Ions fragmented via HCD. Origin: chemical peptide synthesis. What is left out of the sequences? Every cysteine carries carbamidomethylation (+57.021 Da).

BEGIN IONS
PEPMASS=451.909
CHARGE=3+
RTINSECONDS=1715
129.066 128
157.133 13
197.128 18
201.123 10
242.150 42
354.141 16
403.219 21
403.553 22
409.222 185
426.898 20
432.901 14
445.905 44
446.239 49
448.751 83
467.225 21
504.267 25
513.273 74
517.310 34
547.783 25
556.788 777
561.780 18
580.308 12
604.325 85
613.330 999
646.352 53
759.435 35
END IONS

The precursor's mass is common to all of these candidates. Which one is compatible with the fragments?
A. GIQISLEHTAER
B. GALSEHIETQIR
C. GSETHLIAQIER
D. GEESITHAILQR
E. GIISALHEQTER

(B)

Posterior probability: 0.99
Peaks accounted for: y4 = 517.310, y5 +E = 646.352, y6 +I = 759.435, y7^2+ +H = 448.751, y8^2+ +E = 513.273, y9^2+ +S = 556.788, y10^2+ +L = 613.330, y10^3+ = 409.222, y11^3+ +A = 432.901, b2 +GA = 129.066, b3 +L = 242.150, y8-18^2+ = 504.267, y9-18^2+ = 547.783, y10-18^2+ = 604.325, prec-18^3+ = 445.905, int LS = 201.123, int SEH = 354.141, int LSEH = 467.225, prec-18^3+ isotope = 446.239